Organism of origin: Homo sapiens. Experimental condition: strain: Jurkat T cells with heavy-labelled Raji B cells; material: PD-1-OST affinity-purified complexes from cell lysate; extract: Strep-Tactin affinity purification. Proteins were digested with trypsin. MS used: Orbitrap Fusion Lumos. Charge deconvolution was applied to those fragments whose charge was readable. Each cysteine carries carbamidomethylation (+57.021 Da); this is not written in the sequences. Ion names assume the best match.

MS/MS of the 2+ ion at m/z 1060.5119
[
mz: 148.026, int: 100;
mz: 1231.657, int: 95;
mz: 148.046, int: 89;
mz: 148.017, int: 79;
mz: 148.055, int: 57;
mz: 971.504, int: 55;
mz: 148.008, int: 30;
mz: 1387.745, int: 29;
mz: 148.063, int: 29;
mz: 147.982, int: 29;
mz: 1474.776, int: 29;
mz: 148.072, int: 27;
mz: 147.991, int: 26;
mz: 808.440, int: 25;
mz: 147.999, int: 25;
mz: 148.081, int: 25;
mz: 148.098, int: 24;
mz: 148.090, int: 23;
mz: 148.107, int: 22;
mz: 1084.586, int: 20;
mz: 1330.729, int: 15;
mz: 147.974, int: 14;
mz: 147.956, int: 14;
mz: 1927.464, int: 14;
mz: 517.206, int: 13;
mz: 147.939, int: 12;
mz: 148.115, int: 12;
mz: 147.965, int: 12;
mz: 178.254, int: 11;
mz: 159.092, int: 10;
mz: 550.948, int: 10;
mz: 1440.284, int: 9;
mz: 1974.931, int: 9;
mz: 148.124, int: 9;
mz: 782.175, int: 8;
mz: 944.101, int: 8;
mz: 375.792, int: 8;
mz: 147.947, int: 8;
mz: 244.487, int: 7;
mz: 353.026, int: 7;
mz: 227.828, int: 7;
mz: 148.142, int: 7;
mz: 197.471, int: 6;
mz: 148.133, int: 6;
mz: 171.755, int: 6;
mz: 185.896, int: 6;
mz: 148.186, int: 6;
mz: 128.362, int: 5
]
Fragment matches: 808.440 = y7 | 971.504 = y8 +Y | 1084.586 = y9 +I | 1231.657 = y10 +F | 1330.729 = y11 +V | 1387.745 = y12 +G | 1474.776 = y13 +S | 517.206 = b5 | 159.092 = W immonium
Peptide: SGAWDESGVFIYTTSNHIK(+8.01)
ID confidence: fairly confident
Close rivals: nothing close
Precursor error: -0.4 ppm
Backbone bonds with an ion: 8 of 18
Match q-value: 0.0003
Organism: Homo sapiens
Residues whose order the peaks leave open: S1-D5, T13-K19